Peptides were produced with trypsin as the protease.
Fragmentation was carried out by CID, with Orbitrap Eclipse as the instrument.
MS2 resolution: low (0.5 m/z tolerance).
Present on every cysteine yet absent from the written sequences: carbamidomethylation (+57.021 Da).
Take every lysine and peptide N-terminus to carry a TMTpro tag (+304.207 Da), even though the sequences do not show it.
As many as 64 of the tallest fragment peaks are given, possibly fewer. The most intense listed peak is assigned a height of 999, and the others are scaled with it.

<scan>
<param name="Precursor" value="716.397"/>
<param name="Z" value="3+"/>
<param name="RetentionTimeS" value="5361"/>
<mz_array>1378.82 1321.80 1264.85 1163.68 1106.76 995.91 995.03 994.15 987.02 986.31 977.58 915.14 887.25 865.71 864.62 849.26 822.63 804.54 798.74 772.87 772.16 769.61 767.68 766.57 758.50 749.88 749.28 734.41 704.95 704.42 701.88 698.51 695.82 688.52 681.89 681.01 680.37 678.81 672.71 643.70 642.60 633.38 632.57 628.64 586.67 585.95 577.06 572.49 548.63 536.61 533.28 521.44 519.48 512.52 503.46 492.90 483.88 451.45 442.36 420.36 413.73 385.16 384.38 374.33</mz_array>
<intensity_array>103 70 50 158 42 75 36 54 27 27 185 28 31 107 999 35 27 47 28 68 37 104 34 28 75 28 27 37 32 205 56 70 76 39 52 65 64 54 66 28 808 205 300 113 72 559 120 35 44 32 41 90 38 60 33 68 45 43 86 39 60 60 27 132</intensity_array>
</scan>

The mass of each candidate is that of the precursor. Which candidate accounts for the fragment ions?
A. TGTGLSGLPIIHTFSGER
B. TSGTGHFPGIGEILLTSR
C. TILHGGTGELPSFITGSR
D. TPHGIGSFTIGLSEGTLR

Best fit: C
The matched b and y ions number 2 for A, 3 for B, 26 for C and 3 for D.

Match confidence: secure
Peak assignments: 864.62 is y(8) or b(14)(2+) | 642.60 is b(10)(2+) | 585.95 is b(9)(2+) | 632.57 is b(3) | 977.58 is y(9) | 1163.68 is y(11) | 577.06 is b(9)-H2O(2+) | 769.61 is b(4) | 1378.82 is y(14) | 521.44 is b(8)(2+) | 442.36 is b(6)(2+) | 758.50 is y(15)(2+) | 1321.80 is y(13) | 492.90 is b(7)(2+) | 1264.85 is y(12) | 1106.76 is y(10) | 420.36 is y(4) | 519.48 is b(2) | 915.14 is b(15)(2+) | 384.38 is y(7)(2+)